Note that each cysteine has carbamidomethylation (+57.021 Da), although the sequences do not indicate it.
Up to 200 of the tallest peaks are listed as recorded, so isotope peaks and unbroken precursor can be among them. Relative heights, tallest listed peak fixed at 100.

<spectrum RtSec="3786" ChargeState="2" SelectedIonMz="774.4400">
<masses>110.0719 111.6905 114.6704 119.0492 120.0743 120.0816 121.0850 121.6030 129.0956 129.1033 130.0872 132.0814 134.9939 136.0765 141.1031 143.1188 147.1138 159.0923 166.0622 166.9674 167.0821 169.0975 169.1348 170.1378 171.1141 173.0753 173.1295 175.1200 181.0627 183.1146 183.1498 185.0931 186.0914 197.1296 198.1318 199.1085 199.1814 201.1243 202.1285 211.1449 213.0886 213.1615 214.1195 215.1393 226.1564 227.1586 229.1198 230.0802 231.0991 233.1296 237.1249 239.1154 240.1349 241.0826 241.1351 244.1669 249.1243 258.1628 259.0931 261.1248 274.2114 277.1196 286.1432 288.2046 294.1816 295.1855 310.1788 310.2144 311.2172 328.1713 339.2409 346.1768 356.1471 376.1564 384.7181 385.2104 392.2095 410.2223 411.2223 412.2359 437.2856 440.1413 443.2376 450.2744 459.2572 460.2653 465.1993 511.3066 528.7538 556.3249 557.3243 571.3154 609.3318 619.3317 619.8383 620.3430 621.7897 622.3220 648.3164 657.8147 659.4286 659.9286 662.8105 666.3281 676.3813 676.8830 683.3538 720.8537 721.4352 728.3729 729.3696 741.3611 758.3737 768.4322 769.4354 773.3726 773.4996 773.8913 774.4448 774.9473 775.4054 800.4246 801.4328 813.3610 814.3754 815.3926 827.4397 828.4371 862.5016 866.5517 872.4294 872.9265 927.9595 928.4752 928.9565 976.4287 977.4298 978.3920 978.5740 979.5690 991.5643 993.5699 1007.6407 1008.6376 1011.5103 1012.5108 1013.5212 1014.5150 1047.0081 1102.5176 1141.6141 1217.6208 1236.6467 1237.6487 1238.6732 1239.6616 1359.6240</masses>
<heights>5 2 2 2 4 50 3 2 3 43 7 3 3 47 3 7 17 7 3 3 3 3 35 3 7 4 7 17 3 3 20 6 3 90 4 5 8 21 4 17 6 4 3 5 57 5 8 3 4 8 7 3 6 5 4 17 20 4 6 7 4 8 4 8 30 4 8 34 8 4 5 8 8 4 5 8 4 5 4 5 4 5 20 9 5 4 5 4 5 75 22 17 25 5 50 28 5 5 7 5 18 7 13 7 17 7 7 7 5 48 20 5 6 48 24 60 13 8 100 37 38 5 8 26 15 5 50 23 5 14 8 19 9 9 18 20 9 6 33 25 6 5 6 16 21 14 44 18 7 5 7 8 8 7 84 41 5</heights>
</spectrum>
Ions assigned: y1 (175.1200); y4 (443.2376); y5 (556.3249); y7 (728.3729); y8 (827.4397); y9 (1013.5212); y10 (1141.6141); y10++ (571.3154); y11 (1238.6732); y11++ (619.8383); y12++ (676.3813); b2 (197.1296); b3 (310.2144); b6 (721.4352); a2 (169.1348); p++ (774.4448); internal GDL (286.1432); internal LPK (339.2409); internal VGDL (385.2104); internal PKW (412.2359); internal PKWV (511.3066); internal PKWVGD (683.3538); immonium W (159.0923); a2 isotope (170.1378); b2 isotope (198.1318); b3 isotope (311.2172); y5 isotope (557.3243); y11++ isotope (620.3430); y12++ isotope (676.8830); y7 isotope (729.3696); p++ isotope (774.9473); y8 isotope (828.4371)
Best candidate: PVLPKWVGDLPNGR (confidence 0.99)
Modifications: none | Precursor mass error: +2.2 ppm | Explained intensity: 40% | Protein: Mucin-like protein 1 (MUCL1, Q96DR8) | Species: Homo sapiens | Neutral mass: 1546.865 Da | Stretches of unproven order: P1-V2, G8-D9, P11-G13

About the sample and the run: Organism of origin: Homo sapiens. The fragments were produced by HCD.